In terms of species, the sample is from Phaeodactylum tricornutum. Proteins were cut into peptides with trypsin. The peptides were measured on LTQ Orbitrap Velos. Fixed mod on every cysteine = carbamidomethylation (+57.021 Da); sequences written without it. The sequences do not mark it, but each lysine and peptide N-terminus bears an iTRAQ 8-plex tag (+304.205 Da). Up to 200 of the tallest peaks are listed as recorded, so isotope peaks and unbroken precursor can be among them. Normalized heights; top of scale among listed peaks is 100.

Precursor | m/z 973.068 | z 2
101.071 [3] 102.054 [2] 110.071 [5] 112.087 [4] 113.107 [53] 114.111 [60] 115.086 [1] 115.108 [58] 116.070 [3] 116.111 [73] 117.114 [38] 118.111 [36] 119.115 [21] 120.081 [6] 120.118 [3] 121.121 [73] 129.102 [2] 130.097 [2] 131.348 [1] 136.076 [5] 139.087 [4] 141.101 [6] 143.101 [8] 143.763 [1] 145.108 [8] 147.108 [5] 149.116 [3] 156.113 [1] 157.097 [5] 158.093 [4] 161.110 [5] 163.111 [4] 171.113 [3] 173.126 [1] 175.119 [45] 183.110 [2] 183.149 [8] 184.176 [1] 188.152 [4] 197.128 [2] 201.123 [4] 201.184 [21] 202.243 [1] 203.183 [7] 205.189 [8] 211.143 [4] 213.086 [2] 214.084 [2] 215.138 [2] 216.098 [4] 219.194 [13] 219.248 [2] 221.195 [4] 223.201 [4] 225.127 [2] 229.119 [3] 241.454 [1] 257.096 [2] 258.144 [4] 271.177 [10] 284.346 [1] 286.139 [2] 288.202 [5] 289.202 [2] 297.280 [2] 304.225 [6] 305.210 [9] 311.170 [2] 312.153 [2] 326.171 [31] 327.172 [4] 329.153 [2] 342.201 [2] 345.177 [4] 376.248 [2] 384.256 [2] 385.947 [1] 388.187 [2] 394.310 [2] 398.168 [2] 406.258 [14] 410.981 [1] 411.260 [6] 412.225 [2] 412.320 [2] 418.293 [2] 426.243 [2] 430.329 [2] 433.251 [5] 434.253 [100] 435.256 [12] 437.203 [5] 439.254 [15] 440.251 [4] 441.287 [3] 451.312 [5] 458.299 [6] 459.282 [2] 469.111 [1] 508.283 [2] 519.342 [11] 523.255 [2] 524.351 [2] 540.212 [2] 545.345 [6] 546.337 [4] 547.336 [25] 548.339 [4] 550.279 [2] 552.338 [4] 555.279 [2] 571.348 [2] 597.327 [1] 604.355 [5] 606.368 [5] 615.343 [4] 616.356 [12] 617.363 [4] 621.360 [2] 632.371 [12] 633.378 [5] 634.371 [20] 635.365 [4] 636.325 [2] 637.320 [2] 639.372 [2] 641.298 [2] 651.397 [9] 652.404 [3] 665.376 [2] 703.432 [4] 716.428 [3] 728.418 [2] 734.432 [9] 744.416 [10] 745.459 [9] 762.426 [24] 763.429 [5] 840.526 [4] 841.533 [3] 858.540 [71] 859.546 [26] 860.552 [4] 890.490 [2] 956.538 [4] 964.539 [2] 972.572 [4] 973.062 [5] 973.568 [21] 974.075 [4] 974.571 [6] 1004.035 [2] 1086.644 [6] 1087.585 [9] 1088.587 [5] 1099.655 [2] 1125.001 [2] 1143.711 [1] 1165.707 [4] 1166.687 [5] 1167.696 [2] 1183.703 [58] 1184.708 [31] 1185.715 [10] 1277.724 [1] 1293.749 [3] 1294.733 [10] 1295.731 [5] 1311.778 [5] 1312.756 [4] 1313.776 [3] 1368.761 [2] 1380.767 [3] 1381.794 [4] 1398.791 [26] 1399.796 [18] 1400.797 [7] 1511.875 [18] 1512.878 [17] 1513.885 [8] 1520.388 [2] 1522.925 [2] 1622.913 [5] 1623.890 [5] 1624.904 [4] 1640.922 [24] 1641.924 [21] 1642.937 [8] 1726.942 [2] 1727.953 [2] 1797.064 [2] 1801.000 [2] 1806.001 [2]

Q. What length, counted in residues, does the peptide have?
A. It contains 15 residues.

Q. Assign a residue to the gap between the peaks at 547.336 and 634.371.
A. The match is serine (S): gap 87.035, residue mass 87.032.

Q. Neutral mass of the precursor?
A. Computed: 1944.121 Da. Method: (m/z − 1.00728) × 2.

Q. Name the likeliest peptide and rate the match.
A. ELSQPIDLLSSGLLR
Conf.: 0.99

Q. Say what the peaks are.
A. Imm-Q at 101.071, Imm-E at 102.054, Imm-R-17 at 112.087, tag reporter at 113.107, tag reporter at 114.111, tag reporter at 115.108, tag reporter at 116.111, tag reporter at 117.114, tag reporter at 118.111, tag reporter at 119.115, tag reporter at 120.118, tag reporter at 121.121, y1-17 at 158.093, int. GL at 171.113, int. LS-28 at 173.126, y1 at 175.119, int. PI-28 at 183.149, int. LS at 201.123, int. PI at 211.143, int. SQ at 216.098, int. ID at 229.119, int. SGL at 258.144, y2-17 at 271.177, y2 at 288.202, cleaved tag at 305.210, int. PID at 326.171, int. PID M+1 at 327.172, int. IDL at 342.201, int. LSSG at 345.177, y3-17 at 384.256, a1 at 406.258, b1 at 434.253, b1 M+1 at 435.256, int. PIDL at 439.254, y4-17 at 441.287, y4 at 458.299, a2 at 519.342, y5 at 545.345, b2 at 547.336, b2 M+1 at 548.339, int. PIDLL at 552.338, a3 at 606.368, y6-17 at 615.343, b3-18 at 616.356, b3-18 M+1 at 617.363, y6 at 632.371, y6 M+1 at 633.378, b3 at 634.371, int. PIDLLS at 639.372, y7-17 at 728.418, a4 at 734.432, b4-18 at 744.416, y7 at 745.459, b4 at 762.426, b4 M+1 at 763.429, y8-18 at 840.526, y8-18 M+1 at 841.533, y8 at 858.540, y8 M+1 at 859.546, y8 M+2 at 860.552, y9-17 at 956.538, parent-17^2 at 964.539, parent^2 at 973.062, y10 at 1086.644, b7 at 1087.585, b7 M+1 at 1088.587, y11-18 at 1165.707, y11-17 at 1166.687, y11-17 M+1 at 1167.696, y11 at 1183.703, y11 M+1 at 1184.708, y11 M+2 at 1185.715, y12-18 at 1293.749, y12-17 at 1294.733, y12-17 M+1 at 1295.731, y12 at 1311.778, b9 at 1313.776, y13-18 at 1380.767, y13 at 1398.791, y13 M+1 at 1399.796, y13 M+2 at 1400.797, y14 at 1511.875, y14 M+1 at 1512.878, y14 M+2 at 1513.885, b13-17 at 1640.922, b13-17 M+1 at 1641.924, b13-17 M+2 at 1642.937

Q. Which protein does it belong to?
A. PX domain-containing protein (PHATRDRAFT_45401, B7FXK1), residues 647 to 661.

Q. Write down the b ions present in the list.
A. b1, b2, b3, b4, b7 and b9.

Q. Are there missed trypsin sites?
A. There are none.